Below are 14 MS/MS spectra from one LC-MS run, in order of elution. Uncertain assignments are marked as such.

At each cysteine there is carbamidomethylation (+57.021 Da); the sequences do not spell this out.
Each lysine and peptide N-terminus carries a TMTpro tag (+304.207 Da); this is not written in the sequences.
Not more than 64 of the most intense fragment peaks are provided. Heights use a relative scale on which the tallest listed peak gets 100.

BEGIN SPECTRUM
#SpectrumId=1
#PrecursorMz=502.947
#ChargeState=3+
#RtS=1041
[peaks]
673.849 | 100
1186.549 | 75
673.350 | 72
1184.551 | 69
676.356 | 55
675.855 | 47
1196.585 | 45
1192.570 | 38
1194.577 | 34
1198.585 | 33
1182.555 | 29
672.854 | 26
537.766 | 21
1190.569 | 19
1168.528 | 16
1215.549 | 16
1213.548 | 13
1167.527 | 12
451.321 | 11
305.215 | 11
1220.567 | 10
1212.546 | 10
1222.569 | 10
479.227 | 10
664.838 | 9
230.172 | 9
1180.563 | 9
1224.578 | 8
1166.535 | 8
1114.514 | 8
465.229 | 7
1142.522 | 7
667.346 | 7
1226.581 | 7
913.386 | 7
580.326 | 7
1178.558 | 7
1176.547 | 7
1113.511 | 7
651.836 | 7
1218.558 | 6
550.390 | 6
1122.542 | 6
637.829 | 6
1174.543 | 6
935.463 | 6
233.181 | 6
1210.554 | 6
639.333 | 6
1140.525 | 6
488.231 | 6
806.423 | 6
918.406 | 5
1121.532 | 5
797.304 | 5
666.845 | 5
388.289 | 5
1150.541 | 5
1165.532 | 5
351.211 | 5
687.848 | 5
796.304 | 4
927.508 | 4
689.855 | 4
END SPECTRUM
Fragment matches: 451.321 y1 +K | 550.390 y2 +V | 351.211 y3++ +E[Cation:Na] | 927.508 y5 +PE | 580.326 b3 +SST | 806.423 b5 +PE | 305.215 intact tag
Putative peptide: SSTPEEVK with a sodium ion in place of a proton (+21.982 Da); the site is not settled
Assignment confidence: 0.30
Other contenders: something else 0.70

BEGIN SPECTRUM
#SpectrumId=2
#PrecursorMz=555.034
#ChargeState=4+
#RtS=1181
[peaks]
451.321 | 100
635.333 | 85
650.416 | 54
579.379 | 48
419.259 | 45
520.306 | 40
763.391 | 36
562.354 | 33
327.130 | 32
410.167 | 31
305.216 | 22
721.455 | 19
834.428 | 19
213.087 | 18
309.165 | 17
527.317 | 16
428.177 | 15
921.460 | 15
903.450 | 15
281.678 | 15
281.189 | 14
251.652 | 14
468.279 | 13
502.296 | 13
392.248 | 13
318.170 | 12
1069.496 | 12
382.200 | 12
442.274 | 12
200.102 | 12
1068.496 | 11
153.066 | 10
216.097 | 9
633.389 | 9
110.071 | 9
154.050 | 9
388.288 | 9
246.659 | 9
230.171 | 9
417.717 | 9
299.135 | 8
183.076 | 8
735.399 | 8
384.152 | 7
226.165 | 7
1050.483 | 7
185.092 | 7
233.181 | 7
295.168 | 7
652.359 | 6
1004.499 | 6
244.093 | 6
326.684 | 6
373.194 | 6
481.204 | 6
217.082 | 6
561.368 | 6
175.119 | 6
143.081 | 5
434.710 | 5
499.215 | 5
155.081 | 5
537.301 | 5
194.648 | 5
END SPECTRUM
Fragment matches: 451.321 y1 +K | 226.165 y1++ | 579.379 y2 +Q | 650.416 y3 +A | 721.455 y4 +A | 419.259 b1 +N | 520.306 b2 +T | 635.333 b3 +D | 763.391 b4 +Q | 834.428 b5 +A | 921.460 b6 +S | 1068.496 b7 +M[Oxidation] | 561.368 y2-H2O | 562.354 y2-NH3 | 281.678 y2-NH3++ | 633.389 y3-NH3 | 502.296 b2-H2O | 903.450 b6-H2O | 1004.499 b7-CH4SO | 1050.483 b7-H2O | 735.399 a4 | 143.081 internal AA | 185.092 internal PD-CO | 200.102 internal QA | 213.087 internal PD | 216.097 internal NT | 217.082 internal TD | 244.093 internal DQ | 327.130 internal PDN | 428.177 internal PDNT | 499.215 internal PDNTA | 305.216 intact tag | 1069.496 b7 M+1
Putative peptide: NTDQASM[Oxidation]PDNTAAQK at M+1
Assignment confidence: 0.98
Chemical formula: C78[13C]14H152N22[15N]4O34S

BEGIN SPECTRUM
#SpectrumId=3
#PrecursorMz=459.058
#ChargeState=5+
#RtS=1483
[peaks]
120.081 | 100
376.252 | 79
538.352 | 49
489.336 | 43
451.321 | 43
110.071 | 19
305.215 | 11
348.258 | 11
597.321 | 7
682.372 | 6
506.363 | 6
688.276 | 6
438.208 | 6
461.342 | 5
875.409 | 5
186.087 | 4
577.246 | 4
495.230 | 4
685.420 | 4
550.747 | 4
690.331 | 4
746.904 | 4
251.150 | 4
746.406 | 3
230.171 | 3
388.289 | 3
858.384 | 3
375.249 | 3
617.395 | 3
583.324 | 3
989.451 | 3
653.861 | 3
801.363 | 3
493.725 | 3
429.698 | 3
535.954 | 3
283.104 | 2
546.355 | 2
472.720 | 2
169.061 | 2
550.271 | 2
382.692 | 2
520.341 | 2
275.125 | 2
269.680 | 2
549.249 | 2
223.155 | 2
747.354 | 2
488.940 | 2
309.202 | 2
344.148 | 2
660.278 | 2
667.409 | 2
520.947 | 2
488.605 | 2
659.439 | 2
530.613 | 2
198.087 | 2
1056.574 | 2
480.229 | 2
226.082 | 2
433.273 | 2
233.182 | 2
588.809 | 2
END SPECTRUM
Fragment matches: 451.321 y1 +K | 538.352 y2 +S | 269.680 y2++ | 685.420 y3 +F | 376.252 b1 +A | 489.336 b2 +I | 617.395 b3 +Q | 1056.574 b8 | 597.321 b9++ +H | 653.861 b10++ +L | 682.372 b11++ +G | 746.406 b12++ +Q | 535.954 b13+++ +N | 520.341 y2-H2O | 667.409 y3-H2O | 588.809 b9-NH3++ | 348.258 a1 | 461.342 a2 | 186.087 internal QG | 223.155 internal HL-CO | 251.150 internal HL | 275.125 internal HH | 110.071 imm(H) | 120.081 imm(F) | 305.215 intact tag | 746.904 b12++ M+1
Putative peptide: AIQGGTSHHLGQNFSK at M+1
Assignment confidence: 0.98
Chemical formula: C88[13C]14H162N26[15N]4O29
Protein: Bifunctional glutamate/proline--tRNA ligase (EPRS1, P07814)

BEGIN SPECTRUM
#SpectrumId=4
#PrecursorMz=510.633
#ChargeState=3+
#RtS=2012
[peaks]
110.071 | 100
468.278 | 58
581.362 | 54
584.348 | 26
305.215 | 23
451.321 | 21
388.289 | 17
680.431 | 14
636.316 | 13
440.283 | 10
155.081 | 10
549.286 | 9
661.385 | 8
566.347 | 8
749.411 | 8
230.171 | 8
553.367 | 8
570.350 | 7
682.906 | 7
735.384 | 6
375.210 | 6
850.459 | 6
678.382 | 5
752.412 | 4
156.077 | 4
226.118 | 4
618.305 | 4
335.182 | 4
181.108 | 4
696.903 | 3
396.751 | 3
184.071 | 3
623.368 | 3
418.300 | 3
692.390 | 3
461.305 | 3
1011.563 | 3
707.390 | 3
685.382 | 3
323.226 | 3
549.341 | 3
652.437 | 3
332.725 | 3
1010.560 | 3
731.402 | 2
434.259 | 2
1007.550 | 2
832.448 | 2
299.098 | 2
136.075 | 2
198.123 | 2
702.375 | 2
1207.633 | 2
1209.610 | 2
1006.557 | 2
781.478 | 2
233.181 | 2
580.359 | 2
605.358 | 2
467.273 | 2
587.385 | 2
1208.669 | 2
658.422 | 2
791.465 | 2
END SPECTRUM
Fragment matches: 451.321 y1 +K | 566.347 y2 +D | 623.368 y3 +G | 692.390 y4 +S[Dehydrated] | 749.411 y5 +G | 375.210 y5++ | 850.459 y6 +T | 468.278 b1 +Y | 581.362 b2 +I | 680.431 b3 +V | 781.478 b4 +T | 605.358 y3-H2O | 731.402 y5-H2O | 832.448 y6-H2O | 440.283 a1 | 553.367 a2 | 652.437 a3 | 184.071 internal GS[Dehydrated]G | 299.098 internal GS[Dehydrated]GD | 136.075 imm(Y) | 305.215 intact tag
Putative peptide: YIVTGS[Dehydrated]GDK
Assignment confidence: 0.90
Chemical formula: C57[13C]14H114N12[15N]4O20

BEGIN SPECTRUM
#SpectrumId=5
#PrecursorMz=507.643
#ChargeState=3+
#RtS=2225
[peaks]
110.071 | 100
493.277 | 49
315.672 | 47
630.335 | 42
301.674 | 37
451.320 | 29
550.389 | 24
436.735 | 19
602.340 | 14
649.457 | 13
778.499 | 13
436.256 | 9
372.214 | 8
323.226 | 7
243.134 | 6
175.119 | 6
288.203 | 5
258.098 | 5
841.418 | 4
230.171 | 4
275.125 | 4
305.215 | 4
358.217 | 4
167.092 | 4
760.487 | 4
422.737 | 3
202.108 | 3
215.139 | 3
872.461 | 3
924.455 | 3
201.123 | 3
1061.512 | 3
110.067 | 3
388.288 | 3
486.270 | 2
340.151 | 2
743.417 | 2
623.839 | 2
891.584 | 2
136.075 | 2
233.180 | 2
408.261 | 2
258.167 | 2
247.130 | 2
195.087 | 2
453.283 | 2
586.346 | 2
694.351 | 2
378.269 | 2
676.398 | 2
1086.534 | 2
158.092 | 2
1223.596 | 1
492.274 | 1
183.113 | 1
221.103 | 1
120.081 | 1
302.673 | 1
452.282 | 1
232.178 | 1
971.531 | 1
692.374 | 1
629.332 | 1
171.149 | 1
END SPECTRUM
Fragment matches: 451.320 y1 +K | 550.389 y2 +V | 649.457 y3 +V | 778.499 y4 +E | 891.584 y5 +I | 436.256 b1 +M | 493.277 b2 +G | 630.335 b3 +H | 315.672 b3++ | 743.417 b4 +I | 372.214 b4++ | 872.461 b5 +E | 436.735 b5++ | 971.531 b6 +V | 486.270 b6++ | 760.487 y4-H2O | 408.261 a1 | 602.340 a3 | 167.092 internal GH-CO | 195.087 internal GH | 215.139 internal IE-CO | 243.134 internal IE | 110.071 imm(H) | 305.215 intact tag
Putative peptide: MGHIEVVK
Assignment confidence: 0.99
Chemical formula: C56[13C]14H119N13[15N]4O17S
Protein: Serine/threonine-protein phosphatase 6 regulatory ankyrin repeat subunit A (ANKRD28, O15084)

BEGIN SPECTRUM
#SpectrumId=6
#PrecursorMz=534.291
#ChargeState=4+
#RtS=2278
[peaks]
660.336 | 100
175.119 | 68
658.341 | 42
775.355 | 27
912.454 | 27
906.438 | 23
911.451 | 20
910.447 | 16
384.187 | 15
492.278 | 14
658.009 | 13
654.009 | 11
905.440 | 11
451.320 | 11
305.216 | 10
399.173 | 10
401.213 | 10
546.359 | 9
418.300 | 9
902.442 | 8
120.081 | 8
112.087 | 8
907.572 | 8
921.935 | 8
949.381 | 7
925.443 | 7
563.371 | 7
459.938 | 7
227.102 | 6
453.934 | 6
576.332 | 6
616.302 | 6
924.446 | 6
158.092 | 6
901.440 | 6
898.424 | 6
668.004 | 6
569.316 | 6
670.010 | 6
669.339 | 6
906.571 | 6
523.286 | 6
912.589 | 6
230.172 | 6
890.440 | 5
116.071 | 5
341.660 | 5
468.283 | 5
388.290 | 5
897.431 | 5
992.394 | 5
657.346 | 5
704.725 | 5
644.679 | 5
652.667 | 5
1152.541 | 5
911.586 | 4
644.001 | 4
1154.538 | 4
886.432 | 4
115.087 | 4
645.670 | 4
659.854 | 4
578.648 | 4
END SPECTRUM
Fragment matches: 175.119 y1 +R | 401.213 y3 +PE | 660.336 y6 +GTT | 399.173 y7++ +D[Cation:Na] | 418.300 b1 +I | 546.359 b2 +Q | 563.371 b4++ +FK | 158.092 y1-NH3 | 384.187 y3-NH3 | 992.394 y9-NH3 | 112.087 imm(R-NH3) | 120.081 imm(F) | 305.216 intact tag
Putative peptide: IQFKPDDGTTPER + a sodium ion in place of a proton (+21.982 Da) (site open)
Assignment confidence: 0.90
Protein: Far upstream element-binding protein 1 (FUBP1, Q96AE4)

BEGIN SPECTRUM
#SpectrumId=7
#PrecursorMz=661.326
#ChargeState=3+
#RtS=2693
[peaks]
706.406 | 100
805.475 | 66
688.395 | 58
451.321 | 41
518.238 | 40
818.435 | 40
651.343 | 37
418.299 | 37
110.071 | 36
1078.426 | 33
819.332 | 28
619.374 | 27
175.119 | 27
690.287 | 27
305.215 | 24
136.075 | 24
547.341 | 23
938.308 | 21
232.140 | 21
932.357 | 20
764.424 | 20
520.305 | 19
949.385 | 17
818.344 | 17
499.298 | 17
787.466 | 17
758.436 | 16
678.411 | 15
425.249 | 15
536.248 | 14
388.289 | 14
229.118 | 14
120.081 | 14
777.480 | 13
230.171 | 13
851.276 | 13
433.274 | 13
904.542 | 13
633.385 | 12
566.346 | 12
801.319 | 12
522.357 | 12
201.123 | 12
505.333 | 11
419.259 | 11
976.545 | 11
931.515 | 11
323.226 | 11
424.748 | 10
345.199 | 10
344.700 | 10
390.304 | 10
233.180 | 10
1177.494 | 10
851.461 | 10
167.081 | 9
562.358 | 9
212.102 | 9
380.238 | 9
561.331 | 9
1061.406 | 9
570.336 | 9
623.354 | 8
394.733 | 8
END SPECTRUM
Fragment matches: 175.119 y1 +R | 518.238 y4 +EMT[Dehydrated] | 690.287 y6 +GD | 818.344 y7 +Q | 949.385 y8 +M | 1078.426 y9 +E | 1177.494 y10 +V | 418.299 b1 +I | 505.333 b2 +S | 562.358 b3 +G | 619.374 b4 +G | 706.406 b5 +S | 805.475 b6 +V | 904.542 b7 +V | 801.319 y7-NH3 | 932.357 y8-NH3 | 1061.406 y9-NH3 | 688.395 b5-H2O | 787.466 b6-H2O | 390.304 a1 | 678.411 a5 | 777.480 a6 | 201.123 internal VE-CO | 229.118 internal VE | 305.215 intact tag
Putative peptide: ISGGSVVEMQGDEMT[Dehydrated]R
Assignment confidence: 0.50
Other contenders: ISGGSVVEMQGD[Dehydrated]EMTR 0.20; ISGGSVVEMQGDE[Dehydrated]MTR 0.20
The fragments leave the site open.
Protein: Isocitrate dehydrogenase [NADP] cytoplasmic (IDH1, O75874)

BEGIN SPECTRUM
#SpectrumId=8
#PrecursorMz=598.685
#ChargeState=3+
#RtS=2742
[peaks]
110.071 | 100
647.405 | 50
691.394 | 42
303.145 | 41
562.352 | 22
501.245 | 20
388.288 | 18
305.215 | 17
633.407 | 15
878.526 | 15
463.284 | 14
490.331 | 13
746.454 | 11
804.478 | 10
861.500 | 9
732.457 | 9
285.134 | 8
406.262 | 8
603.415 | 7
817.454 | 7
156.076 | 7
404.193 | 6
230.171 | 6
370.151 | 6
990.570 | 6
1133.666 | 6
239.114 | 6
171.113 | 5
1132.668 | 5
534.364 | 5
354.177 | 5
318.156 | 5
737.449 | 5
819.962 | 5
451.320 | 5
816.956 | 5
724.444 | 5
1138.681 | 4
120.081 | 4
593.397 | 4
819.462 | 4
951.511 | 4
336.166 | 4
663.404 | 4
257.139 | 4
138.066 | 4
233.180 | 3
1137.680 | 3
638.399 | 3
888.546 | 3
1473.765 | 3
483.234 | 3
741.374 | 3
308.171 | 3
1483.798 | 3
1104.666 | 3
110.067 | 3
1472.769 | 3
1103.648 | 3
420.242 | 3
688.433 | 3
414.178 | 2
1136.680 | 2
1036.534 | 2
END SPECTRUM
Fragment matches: 303.145 y2 +HF | 404.193 y3 +T | 501.245 y4 +P | 990.570 y6 +GK | 1103.648 y7 +L | 406.262 b1 +T | 463.284 b2 +G | 562.352 b3 +V | 691.394 b4 +E | 804.478 b5 +L | 861.500 b6 +G | 647.405 b7++ +K | 746.454 b9++ +PT | 285.134 y2-H2O | 483.234 y4-H2O | 638.399 b7-H2O++ | 737.449 b9-H2O++ | 663.404 a4 | 171.113 internal LG | 239.114 internal TH | 318.156 internal PTH-H2O | 336.166 internal PTH | 490.331 internal GK | 603.415 internal LGK | 688.433 internal GKPT | 732.457 internal ELGK | 110.071 imm(H) | 120.081 imm(F) | 305.215 intact tag
Putative peptide: TGVELGKPTHF
Assignment confidence: 0.99
Chemical formula: C70[13C]14H134N16[15N]4O22
Protein: Filamin-A (FLNA, P21333)

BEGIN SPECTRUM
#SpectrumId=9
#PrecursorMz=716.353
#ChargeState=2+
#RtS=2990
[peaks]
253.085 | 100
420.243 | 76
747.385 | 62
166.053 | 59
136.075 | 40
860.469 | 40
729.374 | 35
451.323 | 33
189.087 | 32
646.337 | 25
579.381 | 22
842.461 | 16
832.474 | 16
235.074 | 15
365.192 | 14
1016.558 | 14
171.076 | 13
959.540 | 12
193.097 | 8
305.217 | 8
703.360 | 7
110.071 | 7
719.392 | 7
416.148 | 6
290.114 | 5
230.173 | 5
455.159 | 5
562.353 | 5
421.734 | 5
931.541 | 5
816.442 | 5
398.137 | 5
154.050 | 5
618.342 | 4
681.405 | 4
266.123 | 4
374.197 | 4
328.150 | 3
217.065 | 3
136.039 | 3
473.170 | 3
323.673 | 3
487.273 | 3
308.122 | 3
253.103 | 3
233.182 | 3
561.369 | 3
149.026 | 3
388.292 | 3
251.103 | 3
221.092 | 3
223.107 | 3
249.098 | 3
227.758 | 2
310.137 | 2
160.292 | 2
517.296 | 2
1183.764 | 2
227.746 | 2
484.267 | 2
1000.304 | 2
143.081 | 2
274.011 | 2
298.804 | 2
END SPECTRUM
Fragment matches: 166.053 y1 +M[Oxidation] | 253.085 y2 +S | 416.148 y3 +Y | 473.170 y4 +G | 420.243 b1 +D | 517.296 b2 +P | 646.337 b3 +E | 747.385 b4 +T | 860.469 b5 +L | 959.540 b6 +V | 1016.558 b7 +G | 189.087 y2-CH4SO | 235.074 y2-H2O | 398.137 y3-H2O | 455.159 y4-H2O | 729.374 b4-H2O | 842.461 b5-H2O | 618.342 a3 | 719.392 a4 | 832.474 a5 | 931.541 a6 | 193.097 internal GY-CO | 221.092 internal GY | 223.107 internal YS-CO | 251.103 internal YS | 290.114 internal GYS-H2O | 308.122 internal GYS | 310.137 internal PET-H2O | 328.150 internal PET | 136.075 imm(Y) | 305.217 intact tag
Putative peptide: DPETLVGYSM[Oxidation]
Assignment confidence: 0.99
Chemical formula: C56[13C]7H99N11[15N]2O22S
Protein: Fatty acid synthase (FASN, P49327)

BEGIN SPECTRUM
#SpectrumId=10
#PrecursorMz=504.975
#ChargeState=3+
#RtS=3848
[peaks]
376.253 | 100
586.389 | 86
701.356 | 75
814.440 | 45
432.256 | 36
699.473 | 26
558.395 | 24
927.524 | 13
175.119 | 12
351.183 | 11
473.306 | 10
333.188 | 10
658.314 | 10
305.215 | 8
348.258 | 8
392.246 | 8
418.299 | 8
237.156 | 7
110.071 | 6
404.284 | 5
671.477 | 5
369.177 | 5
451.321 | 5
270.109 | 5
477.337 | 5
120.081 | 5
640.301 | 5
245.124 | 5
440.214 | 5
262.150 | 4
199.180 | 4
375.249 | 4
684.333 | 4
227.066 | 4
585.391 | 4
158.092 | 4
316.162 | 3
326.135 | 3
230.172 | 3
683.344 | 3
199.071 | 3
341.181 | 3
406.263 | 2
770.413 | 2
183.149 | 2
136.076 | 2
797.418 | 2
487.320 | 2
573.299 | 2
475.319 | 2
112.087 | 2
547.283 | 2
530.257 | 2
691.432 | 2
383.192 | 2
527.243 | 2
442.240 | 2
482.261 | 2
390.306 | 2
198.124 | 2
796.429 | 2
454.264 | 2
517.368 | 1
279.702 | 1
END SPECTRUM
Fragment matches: 175.119 y1 +R | 262.150 y2 +S | 333.188 y3 +A | 432.256 y4 +V | 547.283 y5 +D | 701.356 y7 +AT[Dehydrated] | 351.183 y7++ | 814.440 y8 +I | 927.524 y9 +L | 376.253 b1 +A | 473.306 b2 +P | 586.389 b3 +I | 699.473 b4 +L | 158.092 y1-NH3 | 245.124 y2-NH3 | 316.162 y3-NH3 | 530.257 y5-NH3 | 683.344 y7-H2O | 684.333 y7-NH3 | 796.429 y8-H2O | 797.418 y8-NH3 | 348.258 a1 | 558.395 a3 | 671.477 a4 | 199.071 internal T[Dehydrated]D | 270.109 internal AT[Dehydrated]D | 369.177 internal AT[Dehydrated]DV | 383.192 internal IAT[Dehydrated]D | 112.087 imm(R-NH3) | 305.215 intact tag
Putative peptide: APILIAT[Dehydrated]DVASR
Assignment confidence: 0.85
Other contenders: something else 0.15
Chemical formula: C62[13C]7H118N16[15N]2O19

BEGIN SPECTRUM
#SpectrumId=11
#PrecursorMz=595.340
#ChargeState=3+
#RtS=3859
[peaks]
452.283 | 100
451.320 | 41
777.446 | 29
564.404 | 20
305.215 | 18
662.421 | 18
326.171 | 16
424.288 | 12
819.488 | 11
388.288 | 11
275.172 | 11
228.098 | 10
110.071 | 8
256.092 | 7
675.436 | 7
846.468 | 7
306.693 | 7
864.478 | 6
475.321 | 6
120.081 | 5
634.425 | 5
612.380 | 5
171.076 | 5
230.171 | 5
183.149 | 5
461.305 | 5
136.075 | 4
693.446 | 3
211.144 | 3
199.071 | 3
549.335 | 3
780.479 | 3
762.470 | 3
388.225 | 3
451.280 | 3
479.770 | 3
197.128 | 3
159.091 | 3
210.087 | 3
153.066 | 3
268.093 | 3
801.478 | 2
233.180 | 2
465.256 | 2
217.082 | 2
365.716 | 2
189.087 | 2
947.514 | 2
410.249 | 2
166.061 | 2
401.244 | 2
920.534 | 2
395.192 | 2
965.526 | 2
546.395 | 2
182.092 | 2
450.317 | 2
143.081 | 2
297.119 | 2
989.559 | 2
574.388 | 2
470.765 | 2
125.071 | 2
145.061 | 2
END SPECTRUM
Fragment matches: -
Putative peptide: unassigned

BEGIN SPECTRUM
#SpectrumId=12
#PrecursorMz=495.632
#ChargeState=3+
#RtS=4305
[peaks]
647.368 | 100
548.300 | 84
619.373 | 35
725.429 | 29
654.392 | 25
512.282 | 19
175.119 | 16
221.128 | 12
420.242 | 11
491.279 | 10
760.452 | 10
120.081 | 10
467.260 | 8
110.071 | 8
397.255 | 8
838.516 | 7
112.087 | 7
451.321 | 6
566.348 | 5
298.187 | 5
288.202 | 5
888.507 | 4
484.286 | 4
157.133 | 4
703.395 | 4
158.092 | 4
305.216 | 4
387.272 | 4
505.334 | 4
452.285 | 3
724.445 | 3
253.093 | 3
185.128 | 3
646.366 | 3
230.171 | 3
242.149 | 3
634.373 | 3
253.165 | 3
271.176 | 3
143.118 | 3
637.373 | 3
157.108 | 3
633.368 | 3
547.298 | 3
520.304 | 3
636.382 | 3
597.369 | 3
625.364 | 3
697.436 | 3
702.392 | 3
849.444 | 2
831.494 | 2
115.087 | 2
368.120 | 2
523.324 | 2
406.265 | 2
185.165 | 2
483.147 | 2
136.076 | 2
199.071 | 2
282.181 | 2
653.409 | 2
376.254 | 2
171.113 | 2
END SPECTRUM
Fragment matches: 175.119 y1 +R | 288.202 y2 +L | 387.272 y3 +V | 484.286 y4 +N[Ammonia-loss] | 597.369 y5 +L | 654.392 y6 +G | 725.429 y7 +A | 838.516 y8 +I | 420.242 b1 +D | 491.279 b2 +A | 548.300 b3 +G | 647.368 b4 +V | 760.452 b5 +I | 831.494 b6 +A | 888.507 b7 +G | 157.108 y1-H2O | 158.092 y1-NH3 | 271.176 y2-NH3 | 467.260 y4-NH3 | 637.373 y6-NH3 | 520.304 a3 | 619.373 a4 | 143.118 internal GL-CO | 157.133 internal IA-CO | 171.113 internal GL | 185.128 internal IA | 242.149 internal IAG | 112.087 imm(R-NH3) | 305.216 intact tag
Putative peptide: DAGVIAGLN[Ammonia-loss]VLR
Assignment confidence: 0.75
Other contenders: something else 0.25

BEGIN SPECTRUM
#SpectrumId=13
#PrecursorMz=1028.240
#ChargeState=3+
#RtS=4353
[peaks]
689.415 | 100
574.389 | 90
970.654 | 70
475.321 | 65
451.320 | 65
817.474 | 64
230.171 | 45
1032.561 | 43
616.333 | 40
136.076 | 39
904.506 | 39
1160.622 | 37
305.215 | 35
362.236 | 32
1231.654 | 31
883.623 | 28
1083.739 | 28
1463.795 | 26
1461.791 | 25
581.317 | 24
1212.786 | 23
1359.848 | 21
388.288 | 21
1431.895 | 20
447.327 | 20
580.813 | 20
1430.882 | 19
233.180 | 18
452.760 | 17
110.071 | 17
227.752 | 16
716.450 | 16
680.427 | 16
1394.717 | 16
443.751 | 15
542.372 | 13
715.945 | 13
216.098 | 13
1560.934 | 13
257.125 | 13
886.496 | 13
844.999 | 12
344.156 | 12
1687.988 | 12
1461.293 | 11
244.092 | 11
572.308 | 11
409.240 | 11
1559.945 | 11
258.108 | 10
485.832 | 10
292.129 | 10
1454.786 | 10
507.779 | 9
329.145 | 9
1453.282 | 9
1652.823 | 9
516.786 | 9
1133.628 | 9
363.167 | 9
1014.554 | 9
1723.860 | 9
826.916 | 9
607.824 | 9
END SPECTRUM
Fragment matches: 451.320 y1 +K | 883.623 y2 +K | 970.654 y3 +S | 485.832 y3++ | 1083.739 y4 +I | 542.372 y4++ | 1212.786 y5 +E | 1359.848 y6 +F | 680.427 y6++ | 1430.882 y7 +A | 715.945 y7++ | 1687.988 y9 +QE | 362.236 b1 +G | 475.321 b2 +I | 574.389 b3 +V | 689.415 b4 +D | 817.474 b5 +Q | 904.506 b6 +S | 1032.561 b7 +Q | 1160.622 b8 +Q | 1231.654 b9 +A | 1394.717 b10 +Y | 886.496 b6-H2O | 1014.554 b7-H2O | 447.327 a2 | 216.098 internal QS | 244.092 internal DQ | 257.125 internal QQ | 258.108 internal QE | 292.129 internal YQ | 329.145 internal QEA | 344.156 internal QSQ | 363.167 internal QAY | 136.076 imm(Y) | 305.215 intact tag | 716.450 y7++ M+1 | 1431.895 y7 M+1
Putative peptide: GIVDQSQQAYQEAFEISKK at M+1
Assignment confidence: 0.85
Other contenders: something else 0.15
Chemical formula: C119[13C]21H224N28[15N]6O42
Protein: 14-3-3 protein zeta/delta (YWHAZ, P63104)

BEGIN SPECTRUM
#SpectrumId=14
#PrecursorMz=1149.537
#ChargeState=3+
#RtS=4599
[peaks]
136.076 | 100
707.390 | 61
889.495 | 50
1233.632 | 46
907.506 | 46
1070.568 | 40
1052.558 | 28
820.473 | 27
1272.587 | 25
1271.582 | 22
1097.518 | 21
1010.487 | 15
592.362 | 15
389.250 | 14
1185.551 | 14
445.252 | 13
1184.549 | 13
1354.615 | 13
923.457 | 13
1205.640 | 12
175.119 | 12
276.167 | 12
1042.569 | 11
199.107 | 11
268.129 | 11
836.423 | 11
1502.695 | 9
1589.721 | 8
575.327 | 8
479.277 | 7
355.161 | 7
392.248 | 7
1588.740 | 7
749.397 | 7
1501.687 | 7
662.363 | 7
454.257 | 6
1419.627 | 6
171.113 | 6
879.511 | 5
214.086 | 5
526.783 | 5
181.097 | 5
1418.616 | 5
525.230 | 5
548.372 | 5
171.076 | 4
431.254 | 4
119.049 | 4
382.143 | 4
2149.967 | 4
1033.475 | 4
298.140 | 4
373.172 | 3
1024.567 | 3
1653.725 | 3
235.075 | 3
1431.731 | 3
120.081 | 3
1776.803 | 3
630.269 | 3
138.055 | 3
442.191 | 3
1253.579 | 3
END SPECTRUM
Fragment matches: 175.119 y1 +R | 276.167 y2 +T | 389.250 y3 +L | 575.327 y4 +W | 662.363 y5 +S | 749.397 y6 +S | 836.423 y7 +S | 923.457 y8 +S | 1010.487 y9 +S | 1097.518 y10 +S | 1184.549 y11 +S | 1271.582 y12 +S | 1418.616 y13 +M[Oxidation] | 392.248 b1 +S | 479.277 b2 +S | 592.362 b3 +L | 707.390 b4 +D | 820.473 b5 +L | 907.506 b6 +S | 1070.568 b7 +Y | 1233.632 b8 +Y | 1431.731 b10 +PT | 1253.579 y12-H2O | 1354.615 y13-CH4SO | 1501.687 y14-CH4SO | 1776.803 y17-CH4SO | 889.495 b6-H2O | 1052.558 b7-H2O | 879.511 a6 | 1042.569 a7 | 1205.640 a8 | 171.113 internal PT-CO | 181.097 internal PT-H2O | 199.107 internal PT | 235.075 internal M[Oxidation]S | 373.172 internal PTSS | 382.143 internal SFM[Oxidation] | 525.230 internal YYPT | 120.081 imm(F) | 136.076 imm(Y) | 1185.551 y11 M+1 | 1272.587 y12 M+1 | 1419.627 y13 M+1 | 1502.695 y14-CH4SO M+1
Putative peptide: SSLDLSYYPTSSSTSFM[Oxidation]SSSSSSSSWLTR at M+1
Assignment confidence: 0.99
Chemical formula: C141[13C]7H226N34[15N]2O56S
Protein: Emerin (EMD, P50402)

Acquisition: The sample is from Homo sapiens. Sample conditions: material: cells. Proteins were proteolysed with trypsin. Precursor fragmentation: HCD.